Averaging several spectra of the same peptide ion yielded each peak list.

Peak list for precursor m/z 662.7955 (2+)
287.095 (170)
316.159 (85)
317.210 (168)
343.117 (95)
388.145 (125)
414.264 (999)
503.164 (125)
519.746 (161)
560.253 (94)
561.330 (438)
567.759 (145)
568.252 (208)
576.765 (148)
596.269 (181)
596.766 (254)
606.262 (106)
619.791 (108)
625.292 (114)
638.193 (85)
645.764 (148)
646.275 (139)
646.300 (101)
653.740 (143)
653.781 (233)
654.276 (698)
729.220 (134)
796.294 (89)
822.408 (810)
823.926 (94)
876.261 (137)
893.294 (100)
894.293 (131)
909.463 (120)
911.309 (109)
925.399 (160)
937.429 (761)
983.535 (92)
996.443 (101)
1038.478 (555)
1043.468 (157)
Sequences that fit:
#1 DGNTDC[Carbamidomethyl]TFPAVK | near certain, 99%
Calculated mass: 1323.5765 Da; Cleavages seen: 7 of 11
Fragment annotation: b3 287.095 | internal-FPA 316.159 | y3 317.210 | b4 388.145 | y4 414.264 | b5 503.164 | y9++ 519.746 | y5 561.330 | y10-H2O++ 567.759 | y10-NH3++ 568.252 | y10++ 576.765 | y11-H2O++ 596.269 | y11-NH3++ 596.766 | precursor-H2O++ 653.781 | precursor-NH3++ 654.276 | y7 822.408 | b8-H2O 893.294 | b8-NH3 894.293 | b8 911.309 | y8 937.429 | y9 1038.478

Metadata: The sample was taken from Zea mays. For these spectra the fragmentation method was CID.